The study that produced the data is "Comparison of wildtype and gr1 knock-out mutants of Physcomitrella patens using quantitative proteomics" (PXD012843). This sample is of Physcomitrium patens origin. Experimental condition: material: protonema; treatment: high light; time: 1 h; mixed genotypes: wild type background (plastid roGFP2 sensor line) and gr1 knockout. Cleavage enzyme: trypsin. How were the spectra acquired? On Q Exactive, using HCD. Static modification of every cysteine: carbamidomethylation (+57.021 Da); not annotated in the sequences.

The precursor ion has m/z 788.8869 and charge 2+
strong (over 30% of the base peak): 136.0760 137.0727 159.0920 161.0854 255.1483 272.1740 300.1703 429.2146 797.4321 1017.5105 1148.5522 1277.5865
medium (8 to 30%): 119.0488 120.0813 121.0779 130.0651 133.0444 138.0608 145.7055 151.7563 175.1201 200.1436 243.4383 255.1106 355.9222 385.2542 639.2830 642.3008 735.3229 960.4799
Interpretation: WLEMGYPWEIPR (0.99)
Formula: C76H105N17O18S | Error: +3.1 ppm | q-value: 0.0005 | Taxon: Physcomitrium patens | Residues the ladder does not order: W1-L2, P7-E9
Fragment matches: y1 (175.1201) | y2 (272.1740) | y3 (385.2542) | y6 (797.4321) | y7 (960.4799) | y8 (1017.5105) | y9 (1148.5522) | y10 (1277.5865) | b2 (300.1703) | b3 (429.2146) | y2-NH3 (255.1483) | Imm-Y (136.0760) | Imm-W (159.0920)